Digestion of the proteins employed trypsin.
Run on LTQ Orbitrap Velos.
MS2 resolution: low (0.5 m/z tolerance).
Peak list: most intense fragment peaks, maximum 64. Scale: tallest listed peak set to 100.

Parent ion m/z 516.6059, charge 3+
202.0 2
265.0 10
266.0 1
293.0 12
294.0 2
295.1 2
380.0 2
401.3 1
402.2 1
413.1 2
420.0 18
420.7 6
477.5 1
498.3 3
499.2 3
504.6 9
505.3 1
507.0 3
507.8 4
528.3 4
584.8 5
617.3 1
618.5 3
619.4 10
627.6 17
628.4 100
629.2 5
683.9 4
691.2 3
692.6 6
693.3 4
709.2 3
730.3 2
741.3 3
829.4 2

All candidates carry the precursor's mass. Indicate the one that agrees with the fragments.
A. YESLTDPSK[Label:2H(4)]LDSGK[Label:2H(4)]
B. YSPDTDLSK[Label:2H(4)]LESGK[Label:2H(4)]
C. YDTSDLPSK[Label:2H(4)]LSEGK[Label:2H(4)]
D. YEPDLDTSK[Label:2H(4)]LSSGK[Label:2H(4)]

Chosen: A (YESLTDPSK[Label:2H(4)]LDSGK[Label:2H(4)]). b and y ions matched to peaks: 11 for A, 3 for B, 3 for C and 7 for D.

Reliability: 99%
Interpreted peaks: y12++ at 628.4, y8++ at 420.0, b11++ at 627.6, b2 at 293.0, a2 at 265.0, y12-H2O++ at 619.4, b9-NH3++ or b9-H2O++ at 504.6, y11++ at 584.8, y10++ at 528.3, y13-H2O++ at 683.9, b6-H2O at 691.2, b6 at 709.2